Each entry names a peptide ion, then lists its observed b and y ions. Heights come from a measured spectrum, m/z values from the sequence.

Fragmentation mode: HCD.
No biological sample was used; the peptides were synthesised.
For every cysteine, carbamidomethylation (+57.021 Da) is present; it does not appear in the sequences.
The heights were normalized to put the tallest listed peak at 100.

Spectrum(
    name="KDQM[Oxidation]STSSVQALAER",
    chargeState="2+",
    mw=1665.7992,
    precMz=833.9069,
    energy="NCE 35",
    data=[
    (175.1190, 53, "y1"),
    (244.1292, 28, "b2"),
    (304.1616, 15, "y2"),
    (372.1878, 22, "b3"),
    (375.1987, 39, "y3"),
    (488.2827, 24, "y4"),
    (519.2231, 5, "b4"),
    (559.3198, 44, "y5"),
    (590.2692, 4, "b11 2+"),
    (606.2552, 3, "b5"),
    (687.3784, 47, "y6"),
    (707.3029, 4, "b6"),
    (786.4468, 31, "y7"),
    (873.4789, 52, "y8"),
    (881.3669, 2, "b8"),
    (960.5109, 84, "y9"),
    (980.4354, 5, "b9"),
    (1061.5586, 58, "y10"),
    (1148.5906, 100, "y11"),
    (1179.5310, 3, "b11"),
    (1295.6260, 7, "y12"),
    (1538.7115, 3, "y14")
]
)

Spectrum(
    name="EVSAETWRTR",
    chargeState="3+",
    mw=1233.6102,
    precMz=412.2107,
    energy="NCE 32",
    data=[
    (175.1190, 8, "y1"),
    (276.1666, 4, "y2"),
    (309.6772, 2, "y4 2+"),
    (360.2010, 17, "y5 2+"),
    (424.7223, 27, "y6 2+"),
    (460.2408, 30, "y7 2+"),
    (503.7569, 100, "y8 2+"),
    (553.2911, 3, "y9 2+"),
    (719.3947, 1, "y5")
]
)

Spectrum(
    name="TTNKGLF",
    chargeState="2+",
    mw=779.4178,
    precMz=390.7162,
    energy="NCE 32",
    data=[
    (166.0863, 100, "y1"),
    (203.1026, 25, "b2"),
    (279.1703, 5, "y2"),
    (317.1456, 3, "b3"),
    (445.2405, 8, "b4"),
    (464.2867, 30, "y4"),
    (502.2620, 20, "b5"),
    (578.3297, 38, "y5"),
    (615.3461, 12, "b6"),
    (679.3774, 16, "y6")
]
)

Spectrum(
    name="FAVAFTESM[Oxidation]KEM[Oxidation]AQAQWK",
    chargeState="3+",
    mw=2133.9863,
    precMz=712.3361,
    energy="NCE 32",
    data=[
    (147.1128, 22, "y1"),
    (219.1128, 100, "b2"),
    (318.1812, 31, "b3"),
    (333.1921, 30, "y2"),
    (389.2183, 7, "b4"),
    (461.2507, 10, "y3"),
    (532.2878, 17, "y4"),
    (568.2819, 5, "y9 2+"),
    (641.7996, 3, "y10 2+"),
    (660.3464, 7, "y5"),
    (685.3156, 16, "y11 2+"),
    (731.3835, 9, "y6"),
    (749.8369, 6, "y12 2+"),
    (800.3607, 13, "y13 2+"),
    (873.8949, 14, "y14 2+"),
    (878.4189, 19, "y7"),
    (909.4135, 19, "y15 2+"),
    (958.9477, 7, "y16 2+"),
    (994.4662, 4, "y17 2+"),
    (1007.4615, 9, "y8"),
    (1135.5564, 5, "y9")
]
)

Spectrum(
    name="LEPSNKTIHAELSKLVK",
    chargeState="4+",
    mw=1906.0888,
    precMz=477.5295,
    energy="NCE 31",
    data=[
    (147.1128, 21, "y1"),
    (243.1339, 32, "b2"),
    (342.2098, 3, "y9 3+"),
    (444.2816, 3, "y8 2+"),
    (487.3603, 4, "y4"),
    (512.8111, 10, "y9 2+"),
    (523.3104, 3, "y14 3+"),
    (546.2958, 10, "b10 2+"),
    (554.6456, 4, "b15 3+"),
    (555.6613, 100, "y15 3+"),
    (574.3923, 4, "y5"),
    (619.8770, 6, "y11 2+"),
    (687.4763, 3, "y6"),
    (740.9459, 6, "y13 2+"),
    (784.4620, 17, "y14 2+"),
    (816.5189, 6, "y7"),
    (887.5560, 9, "y8")
]
)

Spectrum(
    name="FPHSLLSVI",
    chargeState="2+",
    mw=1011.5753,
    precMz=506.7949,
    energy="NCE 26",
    data=[
    (132.1019, 100, "y1"),
    (231.1703, 27, "y2"),
    (235.1133, 1, "b4 2+"),
    (318.2024, 3, "y3"),
    (348.1974, 2, "b6 2+"),
    (382.1874, 3, "b3"),
    (391.7134, 5, "b7 2+"),
    (441.2476, 6, "b8 2+"),
    (469.2194, 4, "b4"),
    (582.3035, 9, "b5"),
    (695.3875, 29, "b6"),
    (782.4196, 74, "b7"),
    (881.4880, 59, "b8")
]
)

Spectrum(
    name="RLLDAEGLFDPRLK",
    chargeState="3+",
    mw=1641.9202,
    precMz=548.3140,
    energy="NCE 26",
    data=[
    (147.1128, 5, "y1"),
    (257.1790, 91, "y4 2+"),
    (260.1969, 1, "y2"),
    (285.1739, 1, "b5 2+"),
    (314.6925, 7, "y5 2+"),
    (349.6952, 10, "b6 2+"),
    (378.2060, 19, "b7 2+"),
    (383.2765, 3, "b3"),
    (388.2267, 41, "y6 2+"),
    (434.7480, 9, "b8 2+"),
    (444.7687, 11, "y7 2+"),
    (473.2794, 33, "y8 2+"),
    (498.3035, 15, "b4"),
    (508.2822, 2, "b9 2+"),
    (513.3508, 100, "y4"),
    (537.8007, 3, "y9 2+"),
    (565.7957, 1, "b10 2+"),
    (569.3406, 22, "b5"),
    (573.3193, 9, "y10 2+"),
    (628.3777, 19, "y5"),
    (692.3726, 2, "b12 2+"),
    (698.3832, 17, "b6"),
    (748.9146, 3, "b13 2+"),
    (755.4046, 63, "b7"),
    (775.4461, 34, "y6"),
    (868.4887, 30, "b8"),
    (888.5302, 2, "y7"),
    (945.5516, 6, "y8"),
    (1015.5571, 2, "b9"),
    (1130.5841, 15, "b10")
]
)

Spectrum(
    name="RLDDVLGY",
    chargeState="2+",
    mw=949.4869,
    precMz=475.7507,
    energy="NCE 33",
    data=[
    (182.0812, 100, "y1"),
    (239.1026, 62, "y2"),
    (270.1924, 1, "b2"),
    (352.1867, 3, "y3"),
    (385.2194, 9, "b3"),
    (500.2463, 93, "b4"),
    (599.3148, 94, "b5"),
    (712.3988, 58, "b6"),
    (769.4203, 45, "b7")
]
)

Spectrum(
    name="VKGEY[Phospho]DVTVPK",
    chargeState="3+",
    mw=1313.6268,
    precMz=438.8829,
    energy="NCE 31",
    data=[
    (147.1128, 10, "y1"),
    (222.6445, 2, "y4 2+"),
    (228.1707, 5, "b2"),
    (244.1656, 100, "y2"),
    (329.1358, 2, "b5 2+"),
    (343.2340, 10, "y3"),
    (386.6493, 4, "b6 2+"),
    (414.2347, 6, "b4"),
    (444.2816, 22, "y4"),
    (486.7073, 1, "b8 2+"),
    (543.3501, 3, "y5"),
    (608.2865, 3, "y10 2+"),
    (657.2643, 6, "b5"),
    (658.3770, 2, "y6"),
    (772.2913, 43, "b6"),
    (871.3597, 3, "b7"),
    (972.4074, 3, "b8")
]
)

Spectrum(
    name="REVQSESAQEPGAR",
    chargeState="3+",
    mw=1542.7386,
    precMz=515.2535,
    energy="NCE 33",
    data=[
    (175.1190, 6, "y1"),
    (200.6188, 18, "y4 2+"),
    (246.1561, 1, "y2"),
    (257.1426, 4, "b4 2+"),
    (286.1510, 4, "b2"),
    (300.6586, 2, "b5 2+"),
    (303.1775, 9, "y3"),
    (365.1799, 2, "b6 2+"),
    (385.2194, 14, "b3"),
    (400.2303, 100, "y4"),
    (408.6960, 6, "b7 2+"),
    (444.2145, 2, "b8 2+"),
    (513.2780, 35, "b4"),
    (529.2729, 34, "y5"),
    (572.7651, 3, "b10 2+"),
    (600.3100, 19, "b5"),
    (657.3315, 42, "y6"),
    (728.3686, 14, "y7"),
    (729.3526, 32, "b6"),
    (815.4006, 25, "y8"),
    (816.3846, 28, "b7"),
    (887.4218, 16, "b8"),
    (944.4432, 2, "y9"),
    (1015.4803, 7, "b9"),
    (1031.4752, 2, "y10"),
    (1144.5229, 4, "b10")
]
)

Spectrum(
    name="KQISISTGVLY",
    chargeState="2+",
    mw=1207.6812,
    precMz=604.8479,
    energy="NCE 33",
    data=[
    (182.0812, 57, "y1"),
    (257.1608, 2, "b2"),
    (295.1652, 57, "y2"),
    (370.2449, 12, "b3"),
    (408.2347, 3, "b8 2+"),
    (457.2769, 7, "b4"),
    (457.7689, 2, "b9 2+"),
    (570.3610, 17, "b5"),
    (657.3930, 6, "b6"),
    (758.4407, 6, "b7"),
    (815.4622, 66, "b8"),
    (914.5306, 100, "b9"),
    (1027.6146, 16, "b10")
]
)

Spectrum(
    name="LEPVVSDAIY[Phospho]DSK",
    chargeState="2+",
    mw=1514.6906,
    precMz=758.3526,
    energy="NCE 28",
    data=[
    (147.1128, 1, "y1"),
    (234.1448, 7, "y2"),
    (243.1339, 12, "b2"),
    (340.1867, 2, "b3"),
    (349.1718, 2, "y3"),
    (439.2551, 3, "b4"),
    (538.3235, 3, "b5"),
    (539.2286, 1, "y9 2+"),
    (592.2014, 7, "y4"),
    (637.2892, 100, "y11 2+"),
    (705.2855, 5, "y5"),
    (776.3226, 8, "y6"),
    (891.3495, 7, "y7"),
    (978.3816, 34, "y8"),
    (1077.4500, 37, "y9"),
    (1176.5184, 6, "y10"),
    (1273.5712, 23, "y11")
]
)

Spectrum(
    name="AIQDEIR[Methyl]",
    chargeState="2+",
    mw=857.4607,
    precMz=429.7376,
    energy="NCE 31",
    data=[
    (185.1284, 16, "b2"),
    (189.1346, 26, "y1"),
    (302.2187, 32, "y2"),
    (313.1870, 2, "b3"),
    (337.6770, 2, "y5 2+"),
    (394.2191, 1, "y6 2+"),
    (431.2613, 26, "y3"),
    (546.2882, 42, "y4"),
    (674.3468, 100, "y5"),
    (787.4308, 1, "y6")
]
)

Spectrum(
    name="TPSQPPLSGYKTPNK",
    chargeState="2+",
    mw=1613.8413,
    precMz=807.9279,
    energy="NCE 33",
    data=[
    (147.1128, 3, "y1"),
    (199.1077, 19, "b2"),
    (261.1557, 4, "y2"),
    (286.1397, 6, "b3"),
    (358.2085, 26, "y3"),
    (414.1983, 32, "b4"),
    (459.2562, 9, "y4"),
    (511.2511, 3, "b5"),
    (552.8060, 7, "y10 2+"),
    (587.3511, 4, "y5"),
    (601.3324, 59, "y11 2+"),
    (750.4145, 2, "y6"),
    (757.4041, 5, "y14 2+"),
    (894.4680, 7, "y8"),
    (1007.5520, 4, "y9"),
    (1028.5048, 2, "b10"),
    (1104.6047, 23, "y10"),
    (1156.5997, 2, "b11"),
    (1201.6576, 100, "y11"),
    (1257.6473, 4, "b12"),
    (1329.7162, 2, "y12"),
    (1416.7482, 7, "y13")
]
)